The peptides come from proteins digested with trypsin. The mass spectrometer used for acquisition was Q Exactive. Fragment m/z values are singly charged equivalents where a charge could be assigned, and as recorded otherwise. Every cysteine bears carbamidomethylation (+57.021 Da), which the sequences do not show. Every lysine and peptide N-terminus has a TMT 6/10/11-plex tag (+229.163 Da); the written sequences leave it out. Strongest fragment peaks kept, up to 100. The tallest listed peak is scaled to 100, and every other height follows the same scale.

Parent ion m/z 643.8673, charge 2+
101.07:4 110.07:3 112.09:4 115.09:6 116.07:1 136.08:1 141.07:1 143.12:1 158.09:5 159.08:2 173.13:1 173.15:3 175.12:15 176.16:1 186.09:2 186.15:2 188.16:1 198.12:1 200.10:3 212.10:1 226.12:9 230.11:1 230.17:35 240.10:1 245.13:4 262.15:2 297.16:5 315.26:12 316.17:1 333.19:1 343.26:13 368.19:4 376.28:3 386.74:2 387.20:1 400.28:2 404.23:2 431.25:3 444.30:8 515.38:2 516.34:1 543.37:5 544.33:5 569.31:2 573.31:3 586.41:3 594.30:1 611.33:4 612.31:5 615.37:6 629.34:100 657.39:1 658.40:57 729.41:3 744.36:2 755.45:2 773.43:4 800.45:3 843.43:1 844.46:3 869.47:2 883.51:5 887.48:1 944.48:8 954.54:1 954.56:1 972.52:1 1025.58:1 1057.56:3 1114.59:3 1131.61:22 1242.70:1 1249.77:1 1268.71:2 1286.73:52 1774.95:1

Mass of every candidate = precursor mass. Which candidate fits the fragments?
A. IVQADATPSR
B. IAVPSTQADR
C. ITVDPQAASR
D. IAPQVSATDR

C
Counting the matched b and y ions gives 5 for A, 3 for B, 16 for C and 3 for D.

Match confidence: 99%
What each peak is:
101.07 → Imm-Q
112.09 → Imm-R-NH3
141.07 → internal AS-H2O
158.09 → y1-NH3
159.08 → internal AS
175.12 → y1
198.12 → internal PQ-CO
200.10 → internal QA
212.10 → internal AAS-H2O
226.12 → internal PQ
230.11 → internal AAS
230.17 → cleaved tag
245.13 → y2-NH3
262.15 → y2
297.16 → internal PQA
315.26 → a1
316.17 → y3-NH3
333.19 → y3
343.26 → b1
368.19 → internal PQAA
387.20 → y4-NH3
404.23 → y4
444.30 → b2
515.38 → a3
543.37 → b3
611.33 → y6-H2O
612.31 → y6-NH3
629.34 → y6
658.40 → b4
744.36 → y7
755.45 → b5
843.43 → y8
883.51 → b6
944.48 → y9
954.54 → b7
1025.58 → b8
1286.73 → prec